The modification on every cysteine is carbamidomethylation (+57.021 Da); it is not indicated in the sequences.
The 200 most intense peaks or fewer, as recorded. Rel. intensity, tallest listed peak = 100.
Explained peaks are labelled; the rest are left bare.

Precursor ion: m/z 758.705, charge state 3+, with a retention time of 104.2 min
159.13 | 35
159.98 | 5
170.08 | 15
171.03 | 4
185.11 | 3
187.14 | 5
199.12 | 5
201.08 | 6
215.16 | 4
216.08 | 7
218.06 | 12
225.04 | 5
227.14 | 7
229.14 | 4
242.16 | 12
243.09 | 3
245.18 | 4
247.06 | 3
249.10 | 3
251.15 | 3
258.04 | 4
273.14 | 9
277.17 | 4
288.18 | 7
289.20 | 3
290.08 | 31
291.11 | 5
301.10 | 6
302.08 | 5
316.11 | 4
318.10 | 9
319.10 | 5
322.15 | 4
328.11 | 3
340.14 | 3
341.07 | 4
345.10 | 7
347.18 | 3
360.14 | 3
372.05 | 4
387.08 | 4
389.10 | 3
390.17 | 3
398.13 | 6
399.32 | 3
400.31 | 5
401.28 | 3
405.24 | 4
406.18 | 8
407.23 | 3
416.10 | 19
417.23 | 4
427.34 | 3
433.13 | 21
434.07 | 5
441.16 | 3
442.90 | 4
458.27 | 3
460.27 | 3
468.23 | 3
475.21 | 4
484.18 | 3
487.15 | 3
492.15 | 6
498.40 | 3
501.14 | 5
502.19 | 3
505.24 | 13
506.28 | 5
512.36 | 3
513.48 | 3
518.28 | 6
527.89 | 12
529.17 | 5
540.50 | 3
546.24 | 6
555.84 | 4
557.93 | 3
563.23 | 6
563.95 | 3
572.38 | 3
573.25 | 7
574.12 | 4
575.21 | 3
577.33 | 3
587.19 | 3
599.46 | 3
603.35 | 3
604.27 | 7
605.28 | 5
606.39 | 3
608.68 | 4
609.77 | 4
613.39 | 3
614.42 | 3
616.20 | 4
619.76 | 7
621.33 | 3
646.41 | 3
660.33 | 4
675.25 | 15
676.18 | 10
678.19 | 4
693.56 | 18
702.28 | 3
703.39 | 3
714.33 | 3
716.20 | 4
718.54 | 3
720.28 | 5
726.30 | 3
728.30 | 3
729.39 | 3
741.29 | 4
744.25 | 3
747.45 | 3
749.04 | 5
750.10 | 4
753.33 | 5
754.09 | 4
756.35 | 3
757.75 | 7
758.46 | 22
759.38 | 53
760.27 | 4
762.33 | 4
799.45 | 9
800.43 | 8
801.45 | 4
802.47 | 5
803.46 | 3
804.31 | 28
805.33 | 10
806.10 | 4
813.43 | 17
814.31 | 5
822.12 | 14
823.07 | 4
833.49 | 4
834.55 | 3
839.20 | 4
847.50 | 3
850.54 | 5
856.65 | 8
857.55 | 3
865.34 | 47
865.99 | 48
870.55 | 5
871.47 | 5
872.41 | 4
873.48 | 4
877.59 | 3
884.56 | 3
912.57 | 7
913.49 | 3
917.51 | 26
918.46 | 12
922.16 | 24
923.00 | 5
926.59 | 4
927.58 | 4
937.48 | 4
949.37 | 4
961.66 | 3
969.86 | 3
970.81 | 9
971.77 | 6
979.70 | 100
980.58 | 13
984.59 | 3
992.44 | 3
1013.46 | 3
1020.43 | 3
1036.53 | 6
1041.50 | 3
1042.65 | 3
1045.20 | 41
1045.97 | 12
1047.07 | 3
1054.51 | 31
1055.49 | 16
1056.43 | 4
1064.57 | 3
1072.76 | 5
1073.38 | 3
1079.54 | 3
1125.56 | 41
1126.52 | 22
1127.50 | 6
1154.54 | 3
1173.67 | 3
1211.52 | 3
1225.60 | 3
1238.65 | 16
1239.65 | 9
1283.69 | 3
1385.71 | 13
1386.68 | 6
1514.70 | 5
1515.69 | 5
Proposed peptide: unassigned
Measured neutral mass: 2273.093 Da

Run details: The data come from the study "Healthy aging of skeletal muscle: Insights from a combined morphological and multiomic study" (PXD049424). Organism of origin: Homo sapiens. Conditions of this sample: material: skeletal muscle biopsy; clinical group: healthy (no neuromuscular disorder); extract: whole tissue protein lysate, tryptic digest. The proteins were cleaved with trypsin. Spectra were acquired by HCD fragmentation; the instrument was Orbitrap Fusion Lumos. Fragment tolerance: 0.5 m/z.